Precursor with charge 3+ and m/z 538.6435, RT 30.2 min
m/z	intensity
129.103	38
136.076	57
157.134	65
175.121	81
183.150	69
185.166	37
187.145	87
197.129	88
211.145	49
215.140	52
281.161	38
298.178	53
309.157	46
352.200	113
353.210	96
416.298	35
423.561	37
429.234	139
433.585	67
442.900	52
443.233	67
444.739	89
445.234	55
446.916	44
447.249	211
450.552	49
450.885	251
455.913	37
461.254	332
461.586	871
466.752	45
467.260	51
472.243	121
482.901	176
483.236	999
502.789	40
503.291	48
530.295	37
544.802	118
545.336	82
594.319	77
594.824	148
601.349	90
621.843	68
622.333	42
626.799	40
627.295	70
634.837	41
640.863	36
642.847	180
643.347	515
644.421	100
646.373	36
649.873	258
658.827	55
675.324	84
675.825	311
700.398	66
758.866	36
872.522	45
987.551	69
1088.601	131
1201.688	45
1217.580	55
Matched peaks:
ion	m/z
y1	175.121
a2	187.145
b2-H2O	197.129
b2	215.140
b3-H2O	298.178
y3	416.298
y11+++	433.585
y9++	544.802
y4	545.336
y10++	601.349
y11-H2O++	640.863
y5	644.421
y11++	649.873
y12++	700.398
y7	872.522
y8	987.551
y9	1088.601
y10	1201.688
ID: LTTPLTDEVVEKLR (0.99)
Modifications: none
Elemental formula: C71H124N18O24
Precursor mass error: +3.1 ppm
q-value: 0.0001
Stretches of unproven order: L1-T2, E8-V9, K12-L13

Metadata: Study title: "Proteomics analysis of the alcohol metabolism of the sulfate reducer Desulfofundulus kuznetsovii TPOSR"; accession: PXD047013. The biological material was derived from Desulfofundulus sp. TPOSR. The sample: strain: TPOSR (DSM 110707); genome: GCF_011393055.1; material: cells; treatment: lactate (20 mM) as electron donor; time: mid-exponential phase. Digestion of the proteins employed trypsin. How were the spectra acquired? On Orbitrap Exploris 480, using HCD.